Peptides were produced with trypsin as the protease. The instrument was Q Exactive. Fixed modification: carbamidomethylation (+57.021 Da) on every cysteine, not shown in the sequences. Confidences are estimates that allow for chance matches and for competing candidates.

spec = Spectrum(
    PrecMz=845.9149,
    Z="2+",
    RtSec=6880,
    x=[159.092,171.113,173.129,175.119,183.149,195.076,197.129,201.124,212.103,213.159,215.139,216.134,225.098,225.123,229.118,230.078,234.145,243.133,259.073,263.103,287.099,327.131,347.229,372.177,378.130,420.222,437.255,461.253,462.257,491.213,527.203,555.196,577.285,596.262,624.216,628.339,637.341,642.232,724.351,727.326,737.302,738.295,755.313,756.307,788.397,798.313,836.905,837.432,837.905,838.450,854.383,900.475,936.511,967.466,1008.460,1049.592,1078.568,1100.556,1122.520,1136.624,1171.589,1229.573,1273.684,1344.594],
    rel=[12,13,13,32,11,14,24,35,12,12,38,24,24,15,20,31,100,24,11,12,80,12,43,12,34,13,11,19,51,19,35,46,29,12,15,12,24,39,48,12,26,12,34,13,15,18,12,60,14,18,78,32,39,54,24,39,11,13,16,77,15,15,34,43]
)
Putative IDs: {"DNGMH(ox)ALVIFDDLSK": 0.75, "DNGM(ox)HALVIFDDLSK": 0.25}
The site of the modification is ambiguous.
Measured neutral mass: 1689.815 Da
Peak labels, taking the likeliest candidate: 173.129 int. LS-CO | 201.124 int. LS | 213.159 int. LV | 216.134 y2-H2O+ | 225.098 int. H(ox)A | 229.118 int. DL | 230.078 b2+ | 234.145 y2+ | 263.103 int. FD | 287.099 b3+ | 347.229 y3+ | 378.130 int. FDD | 437.255 int. H(ox)ALV | 462.257 y4+ | 491.213 int. IFDD | 577.285 y5+ | 624.216 b6-H2O+ | 628.339 y11-H2O++ | 637.341 y11++ | 642.232 b6+ | 724.351 y6+ | 727.326 a7+ | 737.302 b7-H2O+ | 738.295 b7-NH3+ | 755.313 b7+ | 788.397 y14++ | 836.905 precursor-H2O++ | 837.432 y7+ | 854.383 b8+ | 936.511 y8+ | 967.466 b9+ | 1049.592 y9+ | 1229.573 b11+ | 1273.684 y11+ | 1344.594 b12+